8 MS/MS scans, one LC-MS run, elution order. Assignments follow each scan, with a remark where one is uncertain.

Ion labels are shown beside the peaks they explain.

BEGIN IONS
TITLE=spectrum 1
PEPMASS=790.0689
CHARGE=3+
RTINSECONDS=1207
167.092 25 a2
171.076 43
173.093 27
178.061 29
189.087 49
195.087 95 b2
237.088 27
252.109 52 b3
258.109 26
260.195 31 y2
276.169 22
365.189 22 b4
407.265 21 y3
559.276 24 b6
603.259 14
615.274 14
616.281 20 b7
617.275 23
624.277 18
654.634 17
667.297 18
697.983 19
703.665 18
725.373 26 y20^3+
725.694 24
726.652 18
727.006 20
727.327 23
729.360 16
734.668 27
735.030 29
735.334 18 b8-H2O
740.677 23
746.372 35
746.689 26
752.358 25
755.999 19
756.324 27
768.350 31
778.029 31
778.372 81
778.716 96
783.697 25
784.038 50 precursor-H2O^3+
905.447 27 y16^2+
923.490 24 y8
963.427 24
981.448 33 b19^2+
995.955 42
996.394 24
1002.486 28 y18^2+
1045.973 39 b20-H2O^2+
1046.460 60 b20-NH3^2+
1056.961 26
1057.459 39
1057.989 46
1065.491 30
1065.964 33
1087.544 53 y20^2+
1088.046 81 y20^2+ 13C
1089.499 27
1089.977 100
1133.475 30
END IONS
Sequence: GHGLGHGHEQQHGLGHGHKFKL (probable)
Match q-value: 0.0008
Protein's organism: Homo sapiens

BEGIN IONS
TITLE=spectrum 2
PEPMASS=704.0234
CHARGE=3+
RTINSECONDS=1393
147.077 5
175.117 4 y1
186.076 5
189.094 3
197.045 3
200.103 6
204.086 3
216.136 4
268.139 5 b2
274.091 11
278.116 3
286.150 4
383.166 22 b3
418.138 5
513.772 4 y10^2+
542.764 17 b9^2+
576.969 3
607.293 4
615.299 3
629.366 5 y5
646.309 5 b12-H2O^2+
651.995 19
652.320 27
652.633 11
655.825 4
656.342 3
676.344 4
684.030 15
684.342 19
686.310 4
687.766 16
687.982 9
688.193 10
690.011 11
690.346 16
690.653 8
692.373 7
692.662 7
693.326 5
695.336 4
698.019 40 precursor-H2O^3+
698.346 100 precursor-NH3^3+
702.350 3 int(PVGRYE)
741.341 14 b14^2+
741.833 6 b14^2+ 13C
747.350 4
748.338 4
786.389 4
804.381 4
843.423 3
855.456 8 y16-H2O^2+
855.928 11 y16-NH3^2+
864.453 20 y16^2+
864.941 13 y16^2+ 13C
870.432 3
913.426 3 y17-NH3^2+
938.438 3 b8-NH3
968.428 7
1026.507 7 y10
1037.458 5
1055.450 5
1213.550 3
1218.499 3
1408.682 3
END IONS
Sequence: [-17.0265]-QRDPVGRYEPAGGDANRLR (probable)
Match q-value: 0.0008
Protein's organism: Homo sapiens

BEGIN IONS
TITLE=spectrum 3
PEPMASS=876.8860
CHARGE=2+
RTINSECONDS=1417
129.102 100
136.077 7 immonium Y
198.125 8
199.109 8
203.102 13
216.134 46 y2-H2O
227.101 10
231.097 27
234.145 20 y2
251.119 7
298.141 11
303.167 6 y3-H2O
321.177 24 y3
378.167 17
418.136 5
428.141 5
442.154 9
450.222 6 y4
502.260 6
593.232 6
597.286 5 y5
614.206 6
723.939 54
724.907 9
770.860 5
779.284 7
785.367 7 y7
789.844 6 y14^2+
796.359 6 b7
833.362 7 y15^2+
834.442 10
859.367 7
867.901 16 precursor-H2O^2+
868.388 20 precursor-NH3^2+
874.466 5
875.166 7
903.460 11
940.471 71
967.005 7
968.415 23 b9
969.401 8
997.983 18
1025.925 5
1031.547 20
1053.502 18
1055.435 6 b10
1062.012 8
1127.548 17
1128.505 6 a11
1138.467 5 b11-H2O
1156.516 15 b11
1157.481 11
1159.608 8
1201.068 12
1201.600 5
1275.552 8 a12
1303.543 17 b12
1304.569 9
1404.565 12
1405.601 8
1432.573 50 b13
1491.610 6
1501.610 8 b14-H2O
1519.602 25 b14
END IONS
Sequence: SSTSYNRGDSTFESKS (secure)
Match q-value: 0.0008
Protein's organism: Homo sapiens
Apparently also in the isolation window: TEFMQDPDEEHLKKSSQVPRTE (3+, m/z 877.75): 231.10 = b2, 378.17 = b3, 502.26 = y4, 903.46 = y8, 1031.55 = y9

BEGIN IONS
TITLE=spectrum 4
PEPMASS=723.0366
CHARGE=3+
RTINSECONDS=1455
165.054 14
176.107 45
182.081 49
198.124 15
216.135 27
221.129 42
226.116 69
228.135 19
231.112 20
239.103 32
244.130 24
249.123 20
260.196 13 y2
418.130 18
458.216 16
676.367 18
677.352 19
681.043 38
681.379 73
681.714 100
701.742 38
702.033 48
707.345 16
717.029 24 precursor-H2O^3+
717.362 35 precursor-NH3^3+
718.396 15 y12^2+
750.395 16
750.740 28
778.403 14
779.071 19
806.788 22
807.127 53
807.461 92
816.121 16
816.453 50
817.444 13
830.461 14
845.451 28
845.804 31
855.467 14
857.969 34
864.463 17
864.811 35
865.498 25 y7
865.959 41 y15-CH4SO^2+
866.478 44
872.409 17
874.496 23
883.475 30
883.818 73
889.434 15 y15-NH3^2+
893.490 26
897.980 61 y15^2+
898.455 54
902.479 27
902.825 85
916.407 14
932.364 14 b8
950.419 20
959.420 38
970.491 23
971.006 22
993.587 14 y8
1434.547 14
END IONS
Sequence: [+42.0106]-SDKPDM[+15.9949]AEIEKFDKSKLK (probable)
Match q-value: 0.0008
Protein's organism: Homo sapiens

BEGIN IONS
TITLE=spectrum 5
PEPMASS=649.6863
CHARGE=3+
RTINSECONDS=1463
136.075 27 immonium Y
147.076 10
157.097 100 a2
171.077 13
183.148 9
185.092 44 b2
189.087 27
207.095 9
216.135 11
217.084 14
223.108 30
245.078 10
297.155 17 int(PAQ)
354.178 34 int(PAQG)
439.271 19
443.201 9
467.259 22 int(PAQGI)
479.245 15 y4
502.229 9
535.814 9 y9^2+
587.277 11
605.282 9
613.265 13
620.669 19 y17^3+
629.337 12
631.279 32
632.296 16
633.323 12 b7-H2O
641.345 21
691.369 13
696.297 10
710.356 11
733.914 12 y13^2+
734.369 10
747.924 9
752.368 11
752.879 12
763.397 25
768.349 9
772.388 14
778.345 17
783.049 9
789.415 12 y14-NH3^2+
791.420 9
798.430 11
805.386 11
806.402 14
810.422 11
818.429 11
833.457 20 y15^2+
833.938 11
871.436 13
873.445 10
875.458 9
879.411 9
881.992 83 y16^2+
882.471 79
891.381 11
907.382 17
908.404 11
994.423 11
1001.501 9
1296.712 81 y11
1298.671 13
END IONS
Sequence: SPPAQGIPEAKVRHPLSY (probable)
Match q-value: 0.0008
Protein's organism: Homo sapiens

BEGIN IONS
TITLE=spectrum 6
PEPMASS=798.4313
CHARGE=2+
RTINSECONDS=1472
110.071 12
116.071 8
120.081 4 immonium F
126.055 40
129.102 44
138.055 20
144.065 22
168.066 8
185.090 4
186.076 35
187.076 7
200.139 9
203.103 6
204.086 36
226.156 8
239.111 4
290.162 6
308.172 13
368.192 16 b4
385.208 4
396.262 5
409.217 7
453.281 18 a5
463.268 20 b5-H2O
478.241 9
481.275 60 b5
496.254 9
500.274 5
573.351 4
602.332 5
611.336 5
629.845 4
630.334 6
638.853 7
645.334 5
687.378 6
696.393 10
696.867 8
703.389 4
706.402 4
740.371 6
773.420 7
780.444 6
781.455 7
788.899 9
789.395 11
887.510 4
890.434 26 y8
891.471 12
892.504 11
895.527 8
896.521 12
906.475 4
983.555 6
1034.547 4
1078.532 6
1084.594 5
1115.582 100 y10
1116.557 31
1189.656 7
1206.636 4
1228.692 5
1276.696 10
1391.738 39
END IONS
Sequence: [-17.0265]-QGAKIPKPEASFSPR (uncertain)

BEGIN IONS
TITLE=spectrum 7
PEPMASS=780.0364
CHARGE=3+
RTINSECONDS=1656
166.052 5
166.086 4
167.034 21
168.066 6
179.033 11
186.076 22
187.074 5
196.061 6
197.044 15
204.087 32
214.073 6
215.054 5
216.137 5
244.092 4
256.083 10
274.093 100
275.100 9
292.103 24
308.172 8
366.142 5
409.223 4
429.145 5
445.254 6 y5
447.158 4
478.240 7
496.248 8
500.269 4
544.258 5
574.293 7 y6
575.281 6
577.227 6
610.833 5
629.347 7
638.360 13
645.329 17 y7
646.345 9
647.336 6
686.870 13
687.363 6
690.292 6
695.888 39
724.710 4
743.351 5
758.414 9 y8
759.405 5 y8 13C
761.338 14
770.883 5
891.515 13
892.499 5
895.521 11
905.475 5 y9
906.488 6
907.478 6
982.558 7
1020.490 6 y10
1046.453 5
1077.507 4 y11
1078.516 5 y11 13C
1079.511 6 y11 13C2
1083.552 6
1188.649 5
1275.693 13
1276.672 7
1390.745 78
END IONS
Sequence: SVVGTAWTADSGEGDFLAEGGGVR (probable)
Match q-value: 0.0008
Protein's organism: Homo sapiens

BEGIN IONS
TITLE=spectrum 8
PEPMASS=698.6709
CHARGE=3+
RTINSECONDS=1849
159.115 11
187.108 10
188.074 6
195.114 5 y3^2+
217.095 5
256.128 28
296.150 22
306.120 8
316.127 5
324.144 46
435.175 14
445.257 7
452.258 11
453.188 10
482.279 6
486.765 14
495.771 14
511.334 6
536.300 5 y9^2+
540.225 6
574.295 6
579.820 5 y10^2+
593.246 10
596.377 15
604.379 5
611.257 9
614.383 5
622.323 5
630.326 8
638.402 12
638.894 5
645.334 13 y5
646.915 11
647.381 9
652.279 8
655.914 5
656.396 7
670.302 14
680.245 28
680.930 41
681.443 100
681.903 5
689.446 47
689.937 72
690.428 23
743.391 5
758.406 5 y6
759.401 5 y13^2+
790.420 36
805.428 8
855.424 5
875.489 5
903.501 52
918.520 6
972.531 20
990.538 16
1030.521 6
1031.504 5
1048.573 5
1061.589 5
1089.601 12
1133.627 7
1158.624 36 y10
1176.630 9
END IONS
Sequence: YTSPQLDMSCPLLQQNKQ (probable)
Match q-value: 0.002
Protein's organism: Homo sapiens

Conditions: Source species: Homo sapiens. Serum mixed with guanidine hydrochloride; peptides separated from proteins by 10 kDa ultrafiltration; desalted on C18 SPE; nano-LC-MS/MS on Q Exactive HF, label-free. Protease digestion: not performed. Mass spectrometer used: Q Exactive HF.